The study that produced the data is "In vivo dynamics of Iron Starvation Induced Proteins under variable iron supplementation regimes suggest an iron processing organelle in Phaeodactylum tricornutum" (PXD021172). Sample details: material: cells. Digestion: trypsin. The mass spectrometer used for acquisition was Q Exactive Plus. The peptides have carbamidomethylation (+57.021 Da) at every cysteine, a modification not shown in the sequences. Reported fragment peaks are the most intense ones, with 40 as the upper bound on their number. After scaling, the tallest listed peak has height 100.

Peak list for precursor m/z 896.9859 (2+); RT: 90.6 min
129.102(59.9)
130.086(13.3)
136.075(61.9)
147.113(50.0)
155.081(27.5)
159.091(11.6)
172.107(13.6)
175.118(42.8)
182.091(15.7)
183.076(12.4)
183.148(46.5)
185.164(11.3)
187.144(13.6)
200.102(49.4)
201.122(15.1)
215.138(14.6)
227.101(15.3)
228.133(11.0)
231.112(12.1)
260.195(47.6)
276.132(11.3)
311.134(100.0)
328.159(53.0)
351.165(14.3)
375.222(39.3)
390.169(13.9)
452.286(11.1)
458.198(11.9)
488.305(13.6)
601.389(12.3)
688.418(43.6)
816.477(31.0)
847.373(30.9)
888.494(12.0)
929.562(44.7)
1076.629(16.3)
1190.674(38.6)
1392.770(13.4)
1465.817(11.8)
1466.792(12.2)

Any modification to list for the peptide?
None to report.

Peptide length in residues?
Residues: 15.

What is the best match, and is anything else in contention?
  QAQFQNFLQSLLDLK, very strong, 99%

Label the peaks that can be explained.
b(3)-NH3 = 311.13, y(1)-H2O = 129.10, b(3) = 328.16, y(1) = 147.11, b(2) = 200.10, y(2) = 260.20, y(8) = 929.56, y(6) = 688.42, y(3) = 375.22, y(10) = 1190.67, y(7) = 816.48, b(7)-NH3 = 847.37, y(9) = 1076.63, b(2)-H2O = 182.09, internal SL = 201.12, y(4) = 488.31, a(2) = 172.11, y(1)-NH3 = 130.09, b(2)-NH3 = 183.08, y(5) = 601.39, b(4)-NH3 = 458.20, internal QF = 276.13

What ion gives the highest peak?
The m/z 311.134 peak is b(3)-NH3, meaning the first 3 residues (QAQ), charge 1+ after loss of ammonia.

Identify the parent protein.
Uncharacterized protein (PTTT1_LOCUS22946, A0A8J9SW11), residues 180 to 194.